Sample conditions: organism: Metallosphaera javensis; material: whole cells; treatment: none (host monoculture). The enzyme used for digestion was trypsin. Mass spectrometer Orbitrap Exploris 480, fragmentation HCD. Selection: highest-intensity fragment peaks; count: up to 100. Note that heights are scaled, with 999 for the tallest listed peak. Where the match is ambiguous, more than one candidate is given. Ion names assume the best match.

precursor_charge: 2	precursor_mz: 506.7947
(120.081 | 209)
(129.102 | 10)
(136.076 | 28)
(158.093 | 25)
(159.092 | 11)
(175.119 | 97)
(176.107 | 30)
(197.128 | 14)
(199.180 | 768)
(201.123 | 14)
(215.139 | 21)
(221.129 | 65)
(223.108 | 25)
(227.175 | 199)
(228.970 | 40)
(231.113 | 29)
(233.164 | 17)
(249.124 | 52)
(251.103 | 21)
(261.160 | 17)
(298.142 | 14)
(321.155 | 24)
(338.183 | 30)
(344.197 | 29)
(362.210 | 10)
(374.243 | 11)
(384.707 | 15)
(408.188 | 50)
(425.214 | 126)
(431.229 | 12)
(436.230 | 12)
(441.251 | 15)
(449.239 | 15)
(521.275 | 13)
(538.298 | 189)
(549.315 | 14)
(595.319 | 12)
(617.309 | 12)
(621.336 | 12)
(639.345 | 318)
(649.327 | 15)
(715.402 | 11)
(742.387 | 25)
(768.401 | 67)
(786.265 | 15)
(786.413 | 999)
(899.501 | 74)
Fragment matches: 175.119: y1 +R; 338.183: y2 +Y; 425.214: y3 +S; 538.298: y4 +I; 639.345: y5 +T; 786.413: y6 +F; 899.501: y7 +I; 227.175: b2 +LI; 374.243: b3 +F; 158.093: y1-NH3; 321.155: y2-NH3; 408.188: y3-NH3; 521.275: y4-NH3; 621.336: y5-H2O; 768.401: y6-H2O; 384.707: y6-H2O^2; 441.251: y7-H2O^2; 199.180: a2; 197.128: internal TI-H2O; 201.123: internal IS; 215.139: internal TI; 221.129: internal FT-CO; 223.108: internal SY-CO; 231.113: internal FT-H2O; 233.164: internal IF-CO; 249.124: internal FT; 251.103: internal SY; 261.160: internal IF; 344.197: internal IFT-H2O; 362.210: internal IFT; 449.239: internal FTIS; 120.081: imm F; 136.076: imm Y
Best candidate: LIFTISYR
How sure: high
Modified residues: none | Molecular formula: C49H77N11O12 | Precursor error: -0.5 ppm | Matched intensity: 94% | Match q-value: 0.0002 | Measured neutral mass: 1011.575 Da | Order taken from the database: none